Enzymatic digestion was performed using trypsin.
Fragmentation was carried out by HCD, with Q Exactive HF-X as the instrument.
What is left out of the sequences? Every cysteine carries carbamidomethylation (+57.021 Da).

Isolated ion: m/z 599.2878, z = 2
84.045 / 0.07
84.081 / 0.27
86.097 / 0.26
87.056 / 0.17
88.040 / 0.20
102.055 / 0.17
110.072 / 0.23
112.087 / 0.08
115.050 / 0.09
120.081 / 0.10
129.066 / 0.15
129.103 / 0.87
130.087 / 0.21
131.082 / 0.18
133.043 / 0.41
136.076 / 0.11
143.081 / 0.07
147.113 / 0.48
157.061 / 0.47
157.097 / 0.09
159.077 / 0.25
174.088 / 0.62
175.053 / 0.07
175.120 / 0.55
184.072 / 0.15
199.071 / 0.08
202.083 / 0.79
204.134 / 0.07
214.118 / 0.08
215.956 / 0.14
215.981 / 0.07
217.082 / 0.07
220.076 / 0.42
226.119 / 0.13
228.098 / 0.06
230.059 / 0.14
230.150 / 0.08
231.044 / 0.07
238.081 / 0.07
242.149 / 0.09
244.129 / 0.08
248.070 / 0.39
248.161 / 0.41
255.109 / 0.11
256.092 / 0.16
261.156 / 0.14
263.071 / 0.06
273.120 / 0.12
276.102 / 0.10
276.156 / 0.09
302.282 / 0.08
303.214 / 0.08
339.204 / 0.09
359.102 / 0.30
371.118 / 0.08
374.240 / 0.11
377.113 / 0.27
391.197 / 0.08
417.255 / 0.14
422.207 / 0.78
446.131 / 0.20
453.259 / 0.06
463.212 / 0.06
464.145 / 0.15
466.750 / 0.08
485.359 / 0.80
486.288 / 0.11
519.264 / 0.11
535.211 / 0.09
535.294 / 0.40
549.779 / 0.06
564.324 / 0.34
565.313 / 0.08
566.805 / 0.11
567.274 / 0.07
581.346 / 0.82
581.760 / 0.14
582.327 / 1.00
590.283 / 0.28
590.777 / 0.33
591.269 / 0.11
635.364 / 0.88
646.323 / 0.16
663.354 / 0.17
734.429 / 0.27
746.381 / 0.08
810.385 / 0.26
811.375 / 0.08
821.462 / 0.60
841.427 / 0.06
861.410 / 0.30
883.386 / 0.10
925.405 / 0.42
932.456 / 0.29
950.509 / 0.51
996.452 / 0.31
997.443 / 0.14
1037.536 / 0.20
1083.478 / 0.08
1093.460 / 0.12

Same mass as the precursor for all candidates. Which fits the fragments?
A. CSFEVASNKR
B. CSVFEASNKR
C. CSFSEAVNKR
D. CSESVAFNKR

D = CSESVAFNKR. The number of matched b and y ions is 7 for A, 7 for B, 7 for C and 13 for D.

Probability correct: 0.99
Annotated peaks:
mz,ion
84.045,immonium E-H2O
84.081,immonium K-NH3
87.056,immonium N
102.055,immonium E
112.087,immonium R-NH3
120.081,immonium F
133.043,a1
175.120,y1
220.076,a2
230.059,b2-H2O
248.070,b2
303.214,y2
359.102,b3-H2O
377.113,b3
417.255,y3
446.131,b4-H2O
464.145,b4
466.750,y8-H2O^2
519.264,y9^2
564.324,y4
590.283,p-H2O^2
590.777,p-NH3^2
635.364,y5
734.429,y6
821.462,y7
950.509,y8
1037.536,y9